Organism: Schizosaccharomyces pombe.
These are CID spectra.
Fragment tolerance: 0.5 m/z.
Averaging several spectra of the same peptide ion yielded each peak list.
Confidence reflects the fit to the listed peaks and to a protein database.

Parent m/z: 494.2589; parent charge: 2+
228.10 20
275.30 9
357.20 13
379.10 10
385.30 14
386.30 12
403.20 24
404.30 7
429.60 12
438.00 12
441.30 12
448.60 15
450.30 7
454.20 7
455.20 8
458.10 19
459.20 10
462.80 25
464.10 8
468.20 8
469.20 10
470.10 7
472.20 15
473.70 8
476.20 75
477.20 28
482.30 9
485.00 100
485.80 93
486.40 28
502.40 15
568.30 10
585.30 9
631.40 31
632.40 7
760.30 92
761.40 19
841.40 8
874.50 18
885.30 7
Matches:
  INEEVQQK	99%
Formula: C41H70N12O16 | Theoretical neutral mass: 986.5033 Da | Bond coverage: 7 of 7 | Order taken from the database: none
Ion assignments:
228.10 20 b2
275.30 9 y2
357.20 13 b3
379.10 10 ?
385.30 14 y3-18
386.30 12 ?
403.20 24 y3
404.30 7 y3 isotope
429.60 12 ?
438.00 12 y7^2
441.30 12 ?
448.60 15 ?
450.30 7 ?
454.20 7 ?
455.20 8 ?
458.10 19 ?
459.20 10 ?
462.80 25 ?
464.10 8 ?
468.20 8 b4-18
469.20 10 b4-17
470.10 7 ?
472.20 15 ?
473.70 8 ?
476.20 75 ?
477.20 28 ?
482.30 9 ?
485.00 100 parent-18^2
485.80 93 ?
486.40 28 ?
502.40 15 y4
568.30 10 b5-17
585.30 9 b5
631.40 31 y5
632.40 7 y5 isotope
760.30 92 y6
761.40 19 y6 isotope
841.40 8 b7
874.50 18 y7
885.30 7 ?